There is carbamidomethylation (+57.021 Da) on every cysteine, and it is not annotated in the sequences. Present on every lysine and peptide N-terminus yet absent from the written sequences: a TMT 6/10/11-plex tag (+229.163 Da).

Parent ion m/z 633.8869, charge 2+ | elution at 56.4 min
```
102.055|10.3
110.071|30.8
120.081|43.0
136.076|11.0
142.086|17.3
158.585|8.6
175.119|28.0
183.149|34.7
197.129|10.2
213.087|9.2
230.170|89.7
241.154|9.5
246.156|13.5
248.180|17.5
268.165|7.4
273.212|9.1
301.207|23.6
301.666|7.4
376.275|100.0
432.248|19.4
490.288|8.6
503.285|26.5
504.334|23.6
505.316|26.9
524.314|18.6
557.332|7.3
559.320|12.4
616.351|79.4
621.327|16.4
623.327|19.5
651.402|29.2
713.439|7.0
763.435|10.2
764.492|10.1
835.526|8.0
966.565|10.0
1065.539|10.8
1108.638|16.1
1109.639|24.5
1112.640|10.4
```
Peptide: AMAIFGAK
Reliability: 99%
Formula: C53[13C]8H101N11[15N]2O13S
Monoisotopic mass: 1265.7572 Da
Protein: Periplasmic [NiFe] hydrogenase large subunit (DQK91_07035, A0A6P1ZIP9)
Position in protein: 212-219
Taxon: Oceanidesulfovibrio marinus
Precursor neutral mass: 1265.759 Da
Stretches of unproven order: G6-A7
Interpreted peaks: 120.081 imm(F), 230.170 intact tag, 273.212 a1, 301.207 b1, 376.275 y1, 432.248 b2, 503.285 b3, 504.334 y3, 651.402 y4, 763.435 b5, 764.492 y5, 835.526 y6, 966.565 y7

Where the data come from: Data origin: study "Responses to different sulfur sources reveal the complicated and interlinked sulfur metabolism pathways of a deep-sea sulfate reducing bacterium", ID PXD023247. The sample derives from Oceanidesulfovibrio marinus. Conditions of this sample: run type: fraction series; strain: CS1; material: cells. Protease: trypsin. The instrument in this experiment was Q Exactive Plus; ions were fragmented by HCD.